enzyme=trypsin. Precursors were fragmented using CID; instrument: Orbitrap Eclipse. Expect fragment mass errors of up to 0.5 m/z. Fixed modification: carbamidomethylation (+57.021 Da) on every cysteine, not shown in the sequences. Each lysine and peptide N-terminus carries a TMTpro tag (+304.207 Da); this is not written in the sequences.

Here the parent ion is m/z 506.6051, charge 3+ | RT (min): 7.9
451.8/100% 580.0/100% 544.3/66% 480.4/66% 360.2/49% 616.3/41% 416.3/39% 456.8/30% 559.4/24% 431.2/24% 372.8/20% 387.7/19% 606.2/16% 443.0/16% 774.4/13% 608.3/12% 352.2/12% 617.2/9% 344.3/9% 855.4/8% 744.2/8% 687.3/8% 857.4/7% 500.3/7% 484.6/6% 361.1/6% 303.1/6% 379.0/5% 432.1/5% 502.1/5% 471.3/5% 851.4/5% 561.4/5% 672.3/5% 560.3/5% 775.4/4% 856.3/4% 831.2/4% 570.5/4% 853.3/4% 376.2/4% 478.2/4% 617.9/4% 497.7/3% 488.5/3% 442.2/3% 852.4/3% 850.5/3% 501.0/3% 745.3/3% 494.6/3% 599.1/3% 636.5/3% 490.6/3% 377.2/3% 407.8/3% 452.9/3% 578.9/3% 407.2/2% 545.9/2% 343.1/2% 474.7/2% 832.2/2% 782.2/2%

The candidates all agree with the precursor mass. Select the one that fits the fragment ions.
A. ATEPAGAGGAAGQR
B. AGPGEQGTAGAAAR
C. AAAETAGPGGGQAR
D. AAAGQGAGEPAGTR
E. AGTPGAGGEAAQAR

(A)
Matched b and y ions: 16 for A, 3 for B, 4 for C, 6 for D and 2 for E.

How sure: almost certain, 99%
Assigned peaks: 303.1 (y2); 360.2 (y3); 431.2 (y4); 559.4 (y6); 616.3 (y7); 687.3 (y8); 344.3 (y8^2+); 372.8 (y9^2+); 456.8 (y11^2+); 376.2 (b1); 606.2 (b3); 352.2 (b4^2+); 774.4 (b5); 387.7 (b5^2+); 416.3 (b6^2+); 451.8 (b7^2+); 480.4 (b8^2+); 544.3 (b10^2+); 580.0 (b11^2+); 608.3 (b12^2+); 443.0 (b7-H2O^2+); 361.1 (y3 M+1); 432.1 (y4 M+1); 560.3 (y6 M+1); 617.2 (y7 M+1); 775.4 (b5 M+1)